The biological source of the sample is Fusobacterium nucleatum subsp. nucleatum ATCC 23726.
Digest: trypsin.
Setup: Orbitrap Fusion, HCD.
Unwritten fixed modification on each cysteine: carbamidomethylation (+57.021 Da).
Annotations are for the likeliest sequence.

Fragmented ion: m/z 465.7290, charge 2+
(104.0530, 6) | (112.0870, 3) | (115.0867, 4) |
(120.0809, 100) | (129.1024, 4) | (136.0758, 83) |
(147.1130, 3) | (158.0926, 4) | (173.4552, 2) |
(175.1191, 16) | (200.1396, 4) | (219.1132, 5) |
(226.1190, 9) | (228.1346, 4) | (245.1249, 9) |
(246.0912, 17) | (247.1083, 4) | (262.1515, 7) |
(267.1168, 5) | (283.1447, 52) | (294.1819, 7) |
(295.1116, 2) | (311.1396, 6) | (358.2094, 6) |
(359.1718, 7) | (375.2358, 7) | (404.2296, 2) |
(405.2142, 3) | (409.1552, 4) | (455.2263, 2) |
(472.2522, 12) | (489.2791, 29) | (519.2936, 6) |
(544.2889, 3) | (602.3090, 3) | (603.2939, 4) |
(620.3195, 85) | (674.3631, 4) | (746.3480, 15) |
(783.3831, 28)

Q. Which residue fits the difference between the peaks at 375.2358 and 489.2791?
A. Gap 114.0433: asparagine (N), residue mass 114.0429.

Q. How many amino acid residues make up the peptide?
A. Its length is 7 residues.

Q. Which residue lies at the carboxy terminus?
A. Arginine, R.

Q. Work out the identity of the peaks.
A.
* 120.0809 = imm(F)
* 620.3195 = y5
* 136.0758 = imm(Y)
* 283.1447 = a2
* 489.2791 = y4
* 783.3831 = y6
* 246.0912 = MN internal
* 175.1191 = y1
* 472.2522 = y4-17
* 245.1249 = y2-17
* 262.1515 = y2
* 375.2358 = y3
* 311.1396 = b2
* 104.0530 = imm(M)
* 358.2094 = y3-17
* 267.1168 = YM-28 internal
* 409.1552 = YMN internal
* 158.0926 = y1-17
* 603.2939 = y5-17
* 200.1396 = NL-28 internal
* 228.1346 = NL internal
* 602.3090 = y5-18
* 112.0870 = imm(R-17)
* 295.1116 = YM internal

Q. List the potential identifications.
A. {"FYMNLSR": "99%"}

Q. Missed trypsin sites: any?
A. None present.